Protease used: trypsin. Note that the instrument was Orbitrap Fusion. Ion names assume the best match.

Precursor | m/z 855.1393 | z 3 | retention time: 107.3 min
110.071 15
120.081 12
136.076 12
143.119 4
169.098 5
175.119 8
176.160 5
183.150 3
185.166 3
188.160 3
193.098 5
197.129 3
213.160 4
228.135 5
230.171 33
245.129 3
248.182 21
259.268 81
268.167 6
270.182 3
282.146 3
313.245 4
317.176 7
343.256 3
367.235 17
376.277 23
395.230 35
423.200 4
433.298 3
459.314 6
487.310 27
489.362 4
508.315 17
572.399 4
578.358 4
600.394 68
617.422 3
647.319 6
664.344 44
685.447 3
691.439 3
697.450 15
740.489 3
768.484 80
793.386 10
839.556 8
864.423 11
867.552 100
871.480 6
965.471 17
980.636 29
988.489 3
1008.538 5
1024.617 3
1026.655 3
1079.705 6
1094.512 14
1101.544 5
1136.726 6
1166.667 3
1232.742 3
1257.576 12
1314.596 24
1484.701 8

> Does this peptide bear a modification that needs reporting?
Yes. Present: a TMT 6/10/11-plex tag on the N-terminus.

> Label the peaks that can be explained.
y1+ at 175.119, y6+ at 664.344, y7+ at 793.386, y8+ at 864.423, y9+ at 965.471, y10+ at 1094.512, y11+ at 1257.576, y12+ at 1314.596, y14+ at 1484.701, b3+ at 487.310, b4+ at 600.394, b5+ at 697.450, b6+ at 768.484, b7+ at 867.552, b8+ at 980.636, b9+ at 1079.705, b10+ at 1136.726, y6-NH3+ at 647.319, a3+ at 459.314, a4+ at 572.399, a6+ at 740.489, a7+ at 839.556, internal PA at 169.098, internal VI-CO at 185.166, internal VI at 213.160, internal GIG at 228.135, internal PF at 245.129, internal PAV at 268.167, internal GVI at 270.182, internal GVIP at 367.235, F immonium at 120.081, Y immonium at 136.076, cleaved tag at 230.171

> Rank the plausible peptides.
(tmt)-TGVIPAVIVGIGYETAEPFSSAR
Confidence: confident, 99%

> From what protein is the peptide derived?
Ferri-bacillibactin esterase BesA (besA, O32102), residues 81 to 103.